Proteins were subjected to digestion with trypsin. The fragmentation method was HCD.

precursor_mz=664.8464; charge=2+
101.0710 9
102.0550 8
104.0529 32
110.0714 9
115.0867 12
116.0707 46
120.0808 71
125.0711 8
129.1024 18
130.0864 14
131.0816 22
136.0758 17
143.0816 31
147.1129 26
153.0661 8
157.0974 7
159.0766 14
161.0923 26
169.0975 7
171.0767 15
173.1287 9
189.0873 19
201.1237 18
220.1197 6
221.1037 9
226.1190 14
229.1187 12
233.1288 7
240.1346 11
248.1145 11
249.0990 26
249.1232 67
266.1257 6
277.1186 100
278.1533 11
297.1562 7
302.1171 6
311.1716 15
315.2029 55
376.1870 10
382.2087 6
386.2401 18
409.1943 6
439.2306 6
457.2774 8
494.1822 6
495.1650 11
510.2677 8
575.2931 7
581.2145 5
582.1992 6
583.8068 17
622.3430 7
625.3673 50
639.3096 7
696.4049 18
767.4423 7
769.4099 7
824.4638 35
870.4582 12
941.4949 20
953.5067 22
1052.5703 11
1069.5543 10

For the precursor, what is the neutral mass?
The expression (m/z − 1.00728) × 2 evaluates to 1327.678 Da.

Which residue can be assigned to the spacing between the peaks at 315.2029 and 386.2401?
A gap of 71.0372 fits alanine (A), residue mass 71.0371.

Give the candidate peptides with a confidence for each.
- FEVEGAAPAAAPAK [0.99]

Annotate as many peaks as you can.
147.1129 -> y1 | 315.2029 -> y3 | 386.2401 -> y4 | 457.2774 -> y5 | 625.3673 -> y7 | 696.4049 -> y8 | 767.4423 -> y9 | 824.4638 -> y10 | 953.5067 -> y11 | 1052.5703 -> y12 | 277.1186 -> b2 | 376.1870 -> b3 | 129.1024 -> y1-H2O | 130.0864 -> y1-NH3 | 201.1237 -> y2-NH3 | 249.1232 -> a2 | 115.0867 -> internal AA-CO | 143.0816 -> internal AA | 169.0975 -> internal AP | 229.1187 -> internal EV | 240.1346 -> internal AAP | 297.1562 -> internal GAAP | 311.1716 -> internal AAPA | 102.0550 -> Imm-E | 120.0808 -> Imm-F

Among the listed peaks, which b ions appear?
b2 and b3.

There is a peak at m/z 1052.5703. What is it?
mz=1052.5703; ion=y12; description=the last 12 residues (VEGAAPAAAPAK), charge 1+